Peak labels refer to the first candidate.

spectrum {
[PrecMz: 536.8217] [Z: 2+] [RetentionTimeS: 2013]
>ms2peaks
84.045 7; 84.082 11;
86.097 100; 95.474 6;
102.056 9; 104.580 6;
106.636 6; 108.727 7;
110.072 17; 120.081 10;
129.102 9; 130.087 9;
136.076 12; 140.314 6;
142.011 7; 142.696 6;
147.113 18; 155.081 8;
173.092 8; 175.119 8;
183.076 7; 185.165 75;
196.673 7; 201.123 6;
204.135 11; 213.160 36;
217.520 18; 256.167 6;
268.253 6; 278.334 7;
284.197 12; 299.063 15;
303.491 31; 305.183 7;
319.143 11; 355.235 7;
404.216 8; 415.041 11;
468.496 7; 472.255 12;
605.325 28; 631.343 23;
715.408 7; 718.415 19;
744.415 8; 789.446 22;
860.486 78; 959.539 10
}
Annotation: 147.11 y1, 305.18 y3, 605.33 y6, 718.42 y7, 789.45 y8, 860.49 y9, 213.16 b2, 284.20 b3, 355.24 b4, 129.10 y1-H2O, 130.09 y1-NH3, 185.17 a2, 155.08 int TA-H2O, 173.09 int TA, 256.17 int AAL, 84.05 immonium Q-NH3, 84.08 immonium K-NH3, 86.10 immonium L/I
Proposed peptide: IVAALTAQASK
Certainty: firm
PTMs: none
Chemical formula: C47H85N13O15
Protein match: Ornithine aminotransferase, mitochondrial (Oat, Q9VW26)
Organism: Drosophila melanogaster
Neutral mass: 1071.629 Da

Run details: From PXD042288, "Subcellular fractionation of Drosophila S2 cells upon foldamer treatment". In terms of species, the sample is from Drosophila melanogaster. The sample: material: cultured cells; medium: Schneider's Drosophila medium; time: 48 h. Proteolytic enzyme: trypsin. Tandem mass spectra were obtained on Q Exactive HF by means of HCD fragmentation.